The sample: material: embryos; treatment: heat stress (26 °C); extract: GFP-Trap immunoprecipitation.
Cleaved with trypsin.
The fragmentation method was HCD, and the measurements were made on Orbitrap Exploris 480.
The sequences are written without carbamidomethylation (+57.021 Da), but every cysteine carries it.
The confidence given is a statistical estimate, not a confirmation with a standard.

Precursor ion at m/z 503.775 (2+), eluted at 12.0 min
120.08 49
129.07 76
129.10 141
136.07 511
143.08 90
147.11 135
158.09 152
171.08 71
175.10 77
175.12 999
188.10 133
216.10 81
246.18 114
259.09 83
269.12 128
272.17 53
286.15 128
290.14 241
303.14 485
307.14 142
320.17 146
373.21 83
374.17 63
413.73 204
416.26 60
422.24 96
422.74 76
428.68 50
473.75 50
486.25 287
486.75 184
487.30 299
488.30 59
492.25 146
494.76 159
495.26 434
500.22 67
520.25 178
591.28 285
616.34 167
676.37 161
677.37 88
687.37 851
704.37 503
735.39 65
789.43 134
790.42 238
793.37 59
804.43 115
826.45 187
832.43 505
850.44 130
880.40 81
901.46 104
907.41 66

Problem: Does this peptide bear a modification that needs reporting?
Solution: Nope.

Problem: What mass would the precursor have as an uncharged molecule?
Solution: Neutral mass = 2 × (m/z − 1.00728) = 1005.535 Da.

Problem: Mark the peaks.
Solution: 175.12 is y1 +R; 416.26 is y3 +LQ; 487.30 is y4 +A; 616.34 is y5 +E; 687.37 is y6 +A; 422.24 is y7²⁺ +R; 320.17 is b2 +YR; 520.25 is b4 +AE; 591.28 is b5 +A; 704.37 is b6 +L; 832.43 is b7 +Q; 158.09 is y1-NH3; 286.15 is y2-NH3; 826.45 is y7-NH3; 413.73 is y7-NH3²⁺; 303.14 is b2-NH3; 374.17 is b3-NH3; 492.25 is a4; 676.37 is a6; 804.43 is a7; 494.76 is precursor-H2O²⁺; 495.26 is precursor-NH3²⁺; 136.07 is immonium Y

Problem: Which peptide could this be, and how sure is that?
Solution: YRAEALQR, confident, 99%

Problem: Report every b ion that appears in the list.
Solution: b2, b4, b5, b6 and b7.